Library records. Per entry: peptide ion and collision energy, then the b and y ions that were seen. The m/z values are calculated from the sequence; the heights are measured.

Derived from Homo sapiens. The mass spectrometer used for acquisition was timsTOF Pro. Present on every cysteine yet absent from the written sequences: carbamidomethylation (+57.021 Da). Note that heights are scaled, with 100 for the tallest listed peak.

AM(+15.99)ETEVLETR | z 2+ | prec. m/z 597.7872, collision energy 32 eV
276.167; 43% = y2
405.209; 25% = y3
518.293; 17% = y4
578.213; 24% = b5
617.362; 47% = y5
746.404; 16% = y6
847.452; 69% = y7
976.495; 100% = y8

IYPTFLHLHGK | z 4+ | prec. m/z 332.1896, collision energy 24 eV
204.134; 48% = y2
277.155; 46% = b2
296.172; 70% = y5++
341.193; 100% = y3
352.714; 40% = y6++
454.277; 62% = y4
591.336; 52% = y5
704.420; 40% = y6
851.489; 8% = y7
952.536; 42% = y8

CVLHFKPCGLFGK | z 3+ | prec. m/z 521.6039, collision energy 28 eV
351.203; 49% = y3
441.736; 56% = b7++
510.249; 25% = b4
521.308; 44% = y5
521.752; 43% = b8++
550.262; 7% = b9++
595.811; 94% = y10++
606.804; 33% = b10++
652.353; 73% = y11++
657.318; 17% = b5
680.339; 19% = b11++
681.339; 56% = y6
701.887; 32% = y12++
708.849; 80% = b12++
778.392; 100% = y7
785.413; 29% = b6
906.487; 16% = y8
1053.555; 46% = y9

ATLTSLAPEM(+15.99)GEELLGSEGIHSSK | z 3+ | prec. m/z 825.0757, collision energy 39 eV
234.145; 18% = y2
286.176; 26% = b3
321.177; 11% = y3
387.224; 14% = b4
458.236; 37% = y4
474.256; 28% = b5
587.340; 24% = b6
628.341; 37% = y6
658.377; 24% = b7
721.860; 25% = y14++
757.384; 24% = y7
844.416; 26% = y8
859.899; 30% = y16++
901.437; 30% = y9
908.425; 100% = y17++
943.944; 57% = y18++
1000.486; 21% = y19++
1014.521; 56% = y10
1044.002; 41% = y20++
1094.526; 18% = y21++
1127.605; 13% = y11
1151.068; 26% = y22++
1256.648; 26% = y12
1346.614; 14% = b13

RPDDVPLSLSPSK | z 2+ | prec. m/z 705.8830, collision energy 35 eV
234.145; 59% = y2
331.198; 97% = y3
369.188; 53% = b3
418.230; 100% = y4
484.215; 65% = b4
583.283; 88% = b5
618.346; 79% = y6
680.336; 17% = b6
793.420; 35% = b7
828.483; 40% = y8
880.452; 37% = b8
927.551; 33% = y9
993.536; 26% = b9
1080.568; 26% = b10
1157.605; 31% = y11

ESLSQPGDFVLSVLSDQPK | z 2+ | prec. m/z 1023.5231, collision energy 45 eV
217.082; 22% = b2
244.166; 10% = y2
330.166; 24% = b3
372.224; 18% = y3
417.198; 27% = b4
487.251; 13% = y4
545.257; 100% = b5
574.283; 43% = y5
642.309; 21% = b6
687.367; 22% = y6
699.331; 8% = b7
786.436; 13% = y7
814.358; 17% = b8
873.468; 27% = y8
961.426; 18% = b9
986.552; 13% = y9
1060.495; 3% = b10
1085.620; 9% = y10
1173.579; 19% = b11
1232.688; 9% = y11
1260.611; 4% = b12
1359.679; 12% = b13
1404.737; 14% = y13
1501.790; 11% = y14

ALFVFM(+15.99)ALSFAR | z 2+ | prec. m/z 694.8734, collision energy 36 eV
246.156; 11% = y2
332.197; 95% = b3
393.224; 22% = y3
431.265; 32% = b4
480.257; 71% = y4
578.334; 13% = b5
593.341; 50% = y5
664.378; 100% = y6
725.369; 15% = b6
796.406; 14% = b7
811.413; 51% = y7
909.490; 16% = b8
958.482; 62% = y8
1057.550; 16% = y9
1204.618; 16% = y10

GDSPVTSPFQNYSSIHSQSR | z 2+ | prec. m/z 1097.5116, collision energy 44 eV
260.088; 65% = b3
357.140; 55% = b4
390.210; 95% = y3
477.242; 100% = y4
614.300; 70% = y5
644.289; 89% = b7
727.385; 12% = y6
741.341; 58% = b8
814.417; 45% = y7
888.410; 43% = b9
901.449; 73% = y8
1016.468; 38% = b10
1064.512; 72% = y9
1306.613; 25% = y11
1550.735; 43% = y13

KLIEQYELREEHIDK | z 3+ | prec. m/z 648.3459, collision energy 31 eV
262.140; 60% = y2
355.270; 85% = b3
375.224; 39% = y3
484.313; 46% = b4
512.283; 80% = y4
520.280; 85% = y8++
666.333; 53% = y10++
730.362; 25% = y11++
784.907; 59% = b12++
794.884; 42% = y12++
851.426; 100% = y13++
898.963; 60% = b14++
904.477; 32% = b7
907.968; 96% = y14++
926.469; 27% = y7

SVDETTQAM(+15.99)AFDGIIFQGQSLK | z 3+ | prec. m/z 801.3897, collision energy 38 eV
302.135; 38% = b3
404.222; 77% = y7++
431.177; 34% = b4
460.764; 43% = y8++
475.287; 73% = y4
532.225; 35% = b5
532.309; 35% = y5
660.367; 67% = y6
761.331; 31% = b7
807.436; 92% = y7
821.419; 42% = y15++
832.368; 19% = b8
920.520; 100% = y8
935.972; 19% = y17++
979.404; 15% = b9
1050.441; 34% = b10
1090.625; 51% = y10
1205.652; 36% = y11
1352.721; 26% = y12
1369.558; 25% = b13
1423.758; 29% = y13

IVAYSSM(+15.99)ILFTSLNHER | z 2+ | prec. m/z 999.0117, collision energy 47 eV
213.160; 36% = b2
284.197; 96% = b3
304.162; 26% = y2
441.220; 45% = y3
447.260; 33% = b4
534.292; 8% = b5
555.263; 84% = y4
621.324; 20% = b6
668.347; 67% = y5
755.379; 27% = y6
768.360; 81% = b7
856.427; 93% = y7
881.444; 32% = b8
994.528; 21% = b9
1003.496; 100% = y8
1116.580; 36% = y9
1141.596; 16% = b10
1229.664; 26% = y10
1242.644; 10% = b11
1376.699; 24% = y11
1463.731; 9% = y12
1550.763; 16% = y13